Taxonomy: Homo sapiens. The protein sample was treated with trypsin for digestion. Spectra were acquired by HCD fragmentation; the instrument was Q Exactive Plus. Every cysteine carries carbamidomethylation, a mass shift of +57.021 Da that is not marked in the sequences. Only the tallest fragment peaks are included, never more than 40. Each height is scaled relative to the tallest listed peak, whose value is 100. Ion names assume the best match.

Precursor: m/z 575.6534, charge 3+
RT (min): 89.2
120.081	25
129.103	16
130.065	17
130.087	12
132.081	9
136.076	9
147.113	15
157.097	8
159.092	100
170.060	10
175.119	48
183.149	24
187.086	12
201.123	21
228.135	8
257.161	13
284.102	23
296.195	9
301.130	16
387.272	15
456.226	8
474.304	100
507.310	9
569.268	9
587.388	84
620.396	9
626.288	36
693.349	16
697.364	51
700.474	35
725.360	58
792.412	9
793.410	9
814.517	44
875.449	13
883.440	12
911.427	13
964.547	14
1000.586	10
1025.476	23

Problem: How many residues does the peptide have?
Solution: 15 residues long.

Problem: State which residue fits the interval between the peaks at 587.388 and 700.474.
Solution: The gap equals 113.086 and corresponds to leucine or isoleucine (L/I), which has a residue mass of 113.084.

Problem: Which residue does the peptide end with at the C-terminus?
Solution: Arginine [R].

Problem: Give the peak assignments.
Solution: 175.119 y1 +R | 387.272 y3 +IV | 474.304 y4 +S | 587.388 y5 +L | 700.474 y6 +L | 814.517 y7 +N | 1000.586 y8 +W | 569.268 b5 | 626.288 b6 +G | 725.360 b7 +V | 911.427 b8 +W | 456.226 b8²⁺ | 1025.476 b9 +N | 257.161 y2-NH3 | 697.364 a7 | 883.440 a8 | 129.103 internal GV-CO | 157.097 internal GV | 201.123 internal LS | 228.135 internal NL | 301.130 internal WN | 159.092 W immonium

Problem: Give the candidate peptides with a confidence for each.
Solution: GREPEGVWNLLSIVR (0.99)

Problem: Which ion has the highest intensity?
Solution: Identity of m/z 159.092: W immonium - the immonium ion of tryptophan.